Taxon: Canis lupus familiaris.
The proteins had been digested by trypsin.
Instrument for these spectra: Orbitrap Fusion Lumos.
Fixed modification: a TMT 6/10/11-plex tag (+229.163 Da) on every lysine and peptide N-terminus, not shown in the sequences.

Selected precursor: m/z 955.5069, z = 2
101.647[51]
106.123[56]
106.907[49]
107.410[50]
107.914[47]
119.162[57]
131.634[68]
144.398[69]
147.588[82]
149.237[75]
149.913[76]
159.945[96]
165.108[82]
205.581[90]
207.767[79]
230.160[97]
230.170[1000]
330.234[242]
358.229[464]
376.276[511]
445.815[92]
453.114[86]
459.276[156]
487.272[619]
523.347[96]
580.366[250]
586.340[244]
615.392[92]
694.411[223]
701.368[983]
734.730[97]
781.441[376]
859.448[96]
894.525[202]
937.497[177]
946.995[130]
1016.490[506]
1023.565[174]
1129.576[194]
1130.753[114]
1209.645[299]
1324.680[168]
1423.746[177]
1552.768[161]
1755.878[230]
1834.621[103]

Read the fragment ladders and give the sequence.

The precursor ion at m/z 955.5069 carries charge 2+, so its neutral mass is 1908.999 Da.

y series, C-terminal residue first, counted from water plus a proton (19.018):
y1 376.276: +357.258 = K(+229.16)
y2 523.347: +147.071 = F
y3 580.366: +57.019 = G
y4 694.411: +114.045 = N
y5 781.441: +87.030 = S
y6 894.525: +113.084 = L/I
y7 1023.565: +129.040 = E
y8 1209.645: +186.080 = W
y9 1324.680: +115.035 = D
y10 1423.746: +99.066 = V
Last y -> MH+ (whole peptide): 486.26 = maybe A + W, or E + Q, after taking off the terminal +229.16; order not shown

The b ions, taken from the N-terminus, build up from a proton (1.007):
b1 358.229: +357.222 = Q with the terminal +229.16
b2 487.272: +129.043 = E
b3 586.340: +99.068 = V
b4 701.368: +115.028 = D
b6 1016.490: +315.122 = maybe E + W; order not shown
b7 1129.576: +113.086 = L/I

With a calculated mass of 1908.999 Da, QEVDWELSNGFK is the matched peptide. Caveat: nothing in these steps tells L from I.

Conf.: confident
Ion assignments: tag ion at 230.170, a1+ at 330.234, b1+ at 358.229, y1+ at 376.276, a2+ at 459.276, b2+ at 487.272, y2+ at 523.347, y3+ at 580.366, b3+ at 586.340, y4+ at 694.411, b4+ at 701.368, y5+ at 781.441, y6+ at 894.525, precursor-NH3++ at 946.995, b6+ at 1016.490, y7+ at 1023.565, b7+ at 1129.576, y8+ at 1209.645, y9+ at 1324.680, y10+ at 1423.746